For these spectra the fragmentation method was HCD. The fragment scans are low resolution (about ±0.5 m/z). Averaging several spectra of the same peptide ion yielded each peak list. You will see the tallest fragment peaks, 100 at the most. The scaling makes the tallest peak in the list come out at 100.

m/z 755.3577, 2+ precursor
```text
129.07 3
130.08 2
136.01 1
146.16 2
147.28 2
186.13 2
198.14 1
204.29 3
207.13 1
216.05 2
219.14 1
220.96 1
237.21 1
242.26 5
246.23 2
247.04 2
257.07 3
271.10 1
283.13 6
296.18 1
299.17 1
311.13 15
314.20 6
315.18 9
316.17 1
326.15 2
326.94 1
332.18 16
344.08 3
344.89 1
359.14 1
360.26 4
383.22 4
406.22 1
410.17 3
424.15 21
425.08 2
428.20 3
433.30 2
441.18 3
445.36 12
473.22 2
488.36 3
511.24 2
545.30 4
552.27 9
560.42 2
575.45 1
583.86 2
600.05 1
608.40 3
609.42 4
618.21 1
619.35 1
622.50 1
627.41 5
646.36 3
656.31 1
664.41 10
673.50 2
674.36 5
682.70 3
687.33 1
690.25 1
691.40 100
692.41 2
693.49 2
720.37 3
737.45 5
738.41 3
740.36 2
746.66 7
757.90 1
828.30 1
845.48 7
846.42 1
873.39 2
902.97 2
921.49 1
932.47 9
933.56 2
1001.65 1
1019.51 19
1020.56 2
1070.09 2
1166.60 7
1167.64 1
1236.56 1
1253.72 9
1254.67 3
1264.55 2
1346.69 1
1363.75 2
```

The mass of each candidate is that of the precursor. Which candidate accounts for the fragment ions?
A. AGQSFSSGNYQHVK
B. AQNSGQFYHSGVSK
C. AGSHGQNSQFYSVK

Choice A, AGQSFSSGNYQHVK.

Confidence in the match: almost certain
Interpreted peaks:
147.28	y1
257.07	b3
344.08	b4
383.22	y3
627.41	y11^2
674.36	y5
691.40	y12^2
845.48	y7
846.42	y7+i
932.47	y8
933.56	y8+i
1019.51	y9
1020.56	y9+i
1166.60	y10
1167.64	y10+i
1253.72	y11
1254.67	y11+i